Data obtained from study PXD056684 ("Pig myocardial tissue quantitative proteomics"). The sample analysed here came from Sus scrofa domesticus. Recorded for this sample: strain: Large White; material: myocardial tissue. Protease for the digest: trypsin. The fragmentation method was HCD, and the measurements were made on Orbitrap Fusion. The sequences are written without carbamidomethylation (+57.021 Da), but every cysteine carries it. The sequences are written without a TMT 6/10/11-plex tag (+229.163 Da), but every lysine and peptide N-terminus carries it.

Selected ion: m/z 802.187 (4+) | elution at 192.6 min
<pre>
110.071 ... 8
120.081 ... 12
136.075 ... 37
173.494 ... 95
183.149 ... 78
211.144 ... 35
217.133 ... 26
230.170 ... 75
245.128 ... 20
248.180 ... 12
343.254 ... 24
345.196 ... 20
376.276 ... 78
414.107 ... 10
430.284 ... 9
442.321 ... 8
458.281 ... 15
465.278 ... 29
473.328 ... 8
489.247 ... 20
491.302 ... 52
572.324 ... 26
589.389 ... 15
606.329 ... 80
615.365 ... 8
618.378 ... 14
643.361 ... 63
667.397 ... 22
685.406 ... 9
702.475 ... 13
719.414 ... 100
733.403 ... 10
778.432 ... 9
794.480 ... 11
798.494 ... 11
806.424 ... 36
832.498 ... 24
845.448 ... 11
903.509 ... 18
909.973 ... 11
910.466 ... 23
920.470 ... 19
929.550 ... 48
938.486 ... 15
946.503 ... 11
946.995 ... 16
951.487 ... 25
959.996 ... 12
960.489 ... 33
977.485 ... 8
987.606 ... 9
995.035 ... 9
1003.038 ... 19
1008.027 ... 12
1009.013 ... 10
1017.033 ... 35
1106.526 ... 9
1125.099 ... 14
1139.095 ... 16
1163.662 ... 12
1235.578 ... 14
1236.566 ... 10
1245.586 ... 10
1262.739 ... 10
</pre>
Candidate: DINAYNGEEPKETLPFPIIDDK
Assignment confidence: secure
Other possibilities: none found
Explained intensity: 70%
Cleavages seen: 19 of 21
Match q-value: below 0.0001
Order taken from the database: P10-K11, P15-F16
Annotation: 376.276: y1, 491.302: y2, 606.329: y3, 719.414: y4, 832.498: y5, 929.550: y6, 465.278: y6++, 345.196: b1, 458.281: b2, 572.324: b3, 643.361: b4, 806.424: b5, 920.470: b6, 977.485: b7, 1106.526: b8, 1235.578: b9, 845.448: b11++, 909.973: b12++, 960.489: b13++, 1017.033: b14++, 1139.095: b16++, 685.406: y10-H2O++, 951.487: b13-H2O++, 1008.027: b14-H2O++, 430.284: a2, 615.365: a4, 778.432: a5, 183.149: int. LP-CO, 211.144: int. LP, 217.133: int. PF-CO, 245.128: int. PF, 798.494: int. PKETL, 120.081: immonium F, 136.075: immonium Y, 230.170: whole tag
Apparently also in the isolation window: LVFLGLDNAGK/2 at m/z 802.99, with 442.321: b2, 589.389: b3, 618.378: y4, 702.475: b4, 733.403: y5, 903.509: y7, 987.606: b7, 1163.662: y9